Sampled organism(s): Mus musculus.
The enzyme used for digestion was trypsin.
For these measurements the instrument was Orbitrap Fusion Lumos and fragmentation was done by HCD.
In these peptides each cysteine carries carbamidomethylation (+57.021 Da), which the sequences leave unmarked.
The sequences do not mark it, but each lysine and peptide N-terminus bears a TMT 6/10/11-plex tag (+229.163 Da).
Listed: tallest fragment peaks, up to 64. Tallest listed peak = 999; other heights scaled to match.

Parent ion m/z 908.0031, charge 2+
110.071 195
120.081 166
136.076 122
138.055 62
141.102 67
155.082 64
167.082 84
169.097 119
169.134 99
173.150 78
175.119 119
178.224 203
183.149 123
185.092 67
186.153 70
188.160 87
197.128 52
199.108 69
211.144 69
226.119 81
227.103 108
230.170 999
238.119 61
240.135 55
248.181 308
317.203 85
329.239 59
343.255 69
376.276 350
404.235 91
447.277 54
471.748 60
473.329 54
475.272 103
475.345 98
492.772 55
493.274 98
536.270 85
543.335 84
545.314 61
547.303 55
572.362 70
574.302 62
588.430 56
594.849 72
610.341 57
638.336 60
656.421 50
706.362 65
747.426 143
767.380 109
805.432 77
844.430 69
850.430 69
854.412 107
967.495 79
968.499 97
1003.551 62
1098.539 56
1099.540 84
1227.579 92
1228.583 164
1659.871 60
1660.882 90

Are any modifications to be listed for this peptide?
No, none to report.

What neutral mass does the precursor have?
By the relation M = (m/z − 1.00728) × 2, M is 1813.992 Da.

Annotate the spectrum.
{"376.28": "y1+", "475.35": "y2+", "588.43": "y3+", "317.20": "b1+", "404.24": "b2+", "475.27": "b3+", "638.34": "b4+", "767.38": "b5+", "854.41": "b6+", "967.50": "b7+", "1098.54": "b8+", "1227.58": "b9+", "447.28": "a3+", "610.34": "a4+", "136.08": "Y immonium", "230.17": "intact tag", "968.50": "b7+ M+1"}

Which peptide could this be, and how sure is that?
SSAYESLMEIVK (firm, 99%)